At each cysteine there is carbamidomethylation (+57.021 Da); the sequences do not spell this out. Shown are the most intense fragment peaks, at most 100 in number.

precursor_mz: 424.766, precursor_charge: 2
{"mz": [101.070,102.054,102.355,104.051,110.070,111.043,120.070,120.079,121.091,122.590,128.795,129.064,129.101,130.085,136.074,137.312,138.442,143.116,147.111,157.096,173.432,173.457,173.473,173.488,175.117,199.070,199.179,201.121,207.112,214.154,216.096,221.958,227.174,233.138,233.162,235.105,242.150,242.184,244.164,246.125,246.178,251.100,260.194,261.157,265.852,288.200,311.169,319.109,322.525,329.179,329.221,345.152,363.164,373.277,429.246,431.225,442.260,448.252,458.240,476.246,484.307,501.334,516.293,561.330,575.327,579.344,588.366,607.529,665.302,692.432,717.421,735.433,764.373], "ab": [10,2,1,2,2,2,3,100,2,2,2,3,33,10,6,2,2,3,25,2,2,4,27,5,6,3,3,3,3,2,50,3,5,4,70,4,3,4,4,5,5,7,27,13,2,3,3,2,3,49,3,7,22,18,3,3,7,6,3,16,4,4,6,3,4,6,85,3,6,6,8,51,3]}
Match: LFSQLLK
Reliability: 50%
Alternative assignments: LFSQLIK, 50%
These differ only by I and L, which have the same mass.
Neutral mass: 847.517 Da
Fragment ions (top candidate): imm(Q) = 101.070 | imm(F) = 120.079 | y1-H2O = 129.101 | y1-NH3 = 130.085 | y1 = 147.111 | internal LL-CO = 199.179 | internal FS-CO = 207.112 | internal QL-CO = 214.154 | internal SQ = 216.096 | internal LL = 227.174 | a2 = 233.162 | internal FS = 235.105 | internal QL = 242.150 | y2-H2O = 242.184 | y2 = 260.194 | b2 = 261.157 | internal SQL-H2O = 311.169 | internal SQL = 329.179 | internal FSQ-H2O = 345.152 | internal FSQ = 363.164 | y3 = 373.277 | internal SQLL = 442.260 | a4 = 448.252 | b4-H2O = 458.240 | b4 = 476.246 | y4-NH3 = 484.307 | y4 = 501.334 | y5 = 588.366 | y6-H2O = 717.421 | y6 = 735.433

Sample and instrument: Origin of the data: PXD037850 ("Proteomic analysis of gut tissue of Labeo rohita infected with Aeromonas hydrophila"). The sample material stems from Labeo rohita. Sample details: material: intestine tissue; treatment: vehicle (PBS injection); time: 48 hours post infection. Protein cleavage by trypsin. Which instrument and fragmentation? Orbitrap Fusion and HCD.